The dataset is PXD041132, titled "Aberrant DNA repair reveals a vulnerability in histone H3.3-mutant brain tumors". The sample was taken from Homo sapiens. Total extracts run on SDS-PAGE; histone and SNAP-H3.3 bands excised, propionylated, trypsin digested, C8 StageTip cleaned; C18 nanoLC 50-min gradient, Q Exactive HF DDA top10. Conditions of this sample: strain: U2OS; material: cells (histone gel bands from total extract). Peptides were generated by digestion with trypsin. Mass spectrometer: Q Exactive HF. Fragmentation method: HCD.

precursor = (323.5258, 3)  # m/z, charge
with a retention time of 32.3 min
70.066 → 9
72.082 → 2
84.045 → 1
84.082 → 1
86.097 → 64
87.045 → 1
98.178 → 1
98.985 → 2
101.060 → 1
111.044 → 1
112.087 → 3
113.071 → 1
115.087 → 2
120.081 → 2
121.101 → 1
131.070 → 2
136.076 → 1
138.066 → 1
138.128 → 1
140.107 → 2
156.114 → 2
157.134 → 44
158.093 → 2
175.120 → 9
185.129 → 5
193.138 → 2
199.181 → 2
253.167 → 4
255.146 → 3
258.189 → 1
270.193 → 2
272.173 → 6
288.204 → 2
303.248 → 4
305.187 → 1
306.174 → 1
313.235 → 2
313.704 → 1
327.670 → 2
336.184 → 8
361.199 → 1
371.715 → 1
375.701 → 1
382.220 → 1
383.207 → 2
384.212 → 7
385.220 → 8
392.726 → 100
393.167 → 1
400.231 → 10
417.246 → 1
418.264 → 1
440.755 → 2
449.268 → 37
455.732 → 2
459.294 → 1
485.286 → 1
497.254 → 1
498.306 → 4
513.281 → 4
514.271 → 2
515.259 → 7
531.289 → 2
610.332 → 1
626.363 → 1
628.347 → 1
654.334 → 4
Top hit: ALLRDQPR (99%)
Modifications: none | Theoretical neutral mass: 967.5563 Da | Mass error: -0.8 ppm | Share of listed intensity explained: 84% | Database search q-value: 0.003 | Protein match: Ribosomal RNA processing protein 1 homolog A (RRP1, P56182) | Position in protein: 416-423 | Organism: Homo sapiens
Annotated peaks:
y1 175.120
y2 272.173
y3 400.231
y4 515.259
y5^2 336.184
y6^2 392.726
y7^2 449.268
b2 185.129
y1-17 158.093
y2-17 255.146
y3-18 382.220
y3-17 383.207
y5-17 654.334
y5-17^2 327.670
y6-17^2 384.212
y7-17^2 440.755
a2 157.134
int LR 270.193
int LRD 385.220
int LLRD 498.306
int LRDQ 513.281
Imm-P 70.066
Imm-Q-17 84.045
Imm-L/I 86.097
Imm-R-17 112.087